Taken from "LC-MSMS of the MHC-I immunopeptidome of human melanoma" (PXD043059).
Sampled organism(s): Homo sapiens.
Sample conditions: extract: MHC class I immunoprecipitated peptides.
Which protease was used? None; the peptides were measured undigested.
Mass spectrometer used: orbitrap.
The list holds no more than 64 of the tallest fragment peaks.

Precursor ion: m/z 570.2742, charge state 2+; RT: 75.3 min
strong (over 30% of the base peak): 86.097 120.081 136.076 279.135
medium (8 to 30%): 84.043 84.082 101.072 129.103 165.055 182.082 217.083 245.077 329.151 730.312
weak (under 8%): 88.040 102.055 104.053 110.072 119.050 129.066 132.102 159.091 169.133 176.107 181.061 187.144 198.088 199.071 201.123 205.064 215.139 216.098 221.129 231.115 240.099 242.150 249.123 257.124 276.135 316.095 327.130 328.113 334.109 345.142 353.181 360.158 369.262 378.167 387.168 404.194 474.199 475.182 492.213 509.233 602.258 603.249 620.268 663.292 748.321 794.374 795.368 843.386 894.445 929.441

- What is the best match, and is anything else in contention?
  QSEFQQLPY - 0.99

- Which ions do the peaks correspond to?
    279.14 y2+
  120.08 immonium F
  86.10 immonium L/I
  136.08 immonium Y
  182.08 y1+
  217.08 SE internal
  84.04 immonium E-H2O
  101.07 a1+
  730.31 b6-H2O+
  492.21 b4+
  276.14 FQ internal
  620.27 b5+
  748.32 b6+
  102.06 immonium E
  257.12 QQ internal
  345.14 b3+
  602.26 b5-H2O+
  404.19 FQQ internal
  475.18 b4-NH3+
  603.25 b5-NH3+
  474.20 b4-H2O+
  242.15 QL internal
  216.10 b2+
  199.07 b2-NH3+
  327.13 b3-H2O+
  198.09 b2-H2O+
  328.11 b3-NH3+

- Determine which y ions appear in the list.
  y1 and y2.

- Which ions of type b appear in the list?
  b2, b3, b4, b5 and b6.

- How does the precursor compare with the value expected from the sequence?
  Theory gives m/z 570.2720; the error is then +3.8 ppm.

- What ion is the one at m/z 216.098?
  The annotation at m/z 216.098 is b2+, which stands for the first 2 residues (QS), charge 1+.